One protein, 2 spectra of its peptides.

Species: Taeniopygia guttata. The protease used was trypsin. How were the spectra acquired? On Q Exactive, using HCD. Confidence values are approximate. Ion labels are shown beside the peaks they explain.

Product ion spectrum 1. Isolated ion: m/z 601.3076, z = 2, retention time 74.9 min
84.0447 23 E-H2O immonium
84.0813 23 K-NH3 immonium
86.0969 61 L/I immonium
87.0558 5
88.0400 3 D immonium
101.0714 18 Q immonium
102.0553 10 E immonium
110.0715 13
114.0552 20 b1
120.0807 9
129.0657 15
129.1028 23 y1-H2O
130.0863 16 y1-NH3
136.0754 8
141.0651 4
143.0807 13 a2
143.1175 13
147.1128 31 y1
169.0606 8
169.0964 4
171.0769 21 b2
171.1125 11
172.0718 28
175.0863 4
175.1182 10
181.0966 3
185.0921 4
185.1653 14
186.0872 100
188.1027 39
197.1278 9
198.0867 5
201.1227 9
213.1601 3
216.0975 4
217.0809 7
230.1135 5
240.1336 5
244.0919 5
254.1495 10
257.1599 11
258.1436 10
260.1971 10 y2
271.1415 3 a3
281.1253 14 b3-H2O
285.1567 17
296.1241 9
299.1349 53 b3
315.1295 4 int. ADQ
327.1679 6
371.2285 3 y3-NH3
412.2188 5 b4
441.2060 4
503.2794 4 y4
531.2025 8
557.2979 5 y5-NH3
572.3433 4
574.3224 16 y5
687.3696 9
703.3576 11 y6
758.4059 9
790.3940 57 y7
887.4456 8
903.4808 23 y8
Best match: (ac)-AGQISEADQIK [secure, 99%]

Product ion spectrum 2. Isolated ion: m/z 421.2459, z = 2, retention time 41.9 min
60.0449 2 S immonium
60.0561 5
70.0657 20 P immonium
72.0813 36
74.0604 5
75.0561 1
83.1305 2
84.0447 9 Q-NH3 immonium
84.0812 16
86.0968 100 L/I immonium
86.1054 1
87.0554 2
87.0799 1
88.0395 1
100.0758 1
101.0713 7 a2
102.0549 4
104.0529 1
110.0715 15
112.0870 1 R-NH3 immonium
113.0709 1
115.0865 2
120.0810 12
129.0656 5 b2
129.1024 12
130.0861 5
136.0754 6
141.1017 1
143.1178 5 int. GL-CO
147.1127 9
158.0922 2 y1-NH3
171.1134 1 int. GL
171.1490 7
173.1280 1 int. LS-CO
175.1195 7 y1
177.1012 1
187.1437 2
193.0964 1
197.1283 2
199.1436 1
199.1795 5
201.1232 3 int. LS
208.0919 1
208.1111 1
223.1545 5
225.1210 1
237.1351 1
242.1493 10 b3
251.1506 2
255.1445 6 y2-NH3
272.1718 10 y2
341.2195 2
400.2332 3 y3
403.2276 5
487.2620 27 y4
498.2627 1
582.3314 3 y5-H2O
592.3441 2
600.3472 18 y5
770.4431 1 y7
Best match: AGLLSQPR [probable, 90%]

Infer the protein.
Mitochondrial import inner membrane translocase subunit (TIMM9, B5FY66).

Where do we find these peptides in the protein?
AGQISEADQIK (2-12), AGLLSQPR (82-89).

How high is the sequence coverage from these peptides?
Out of 89 residues, 19; that is 21%.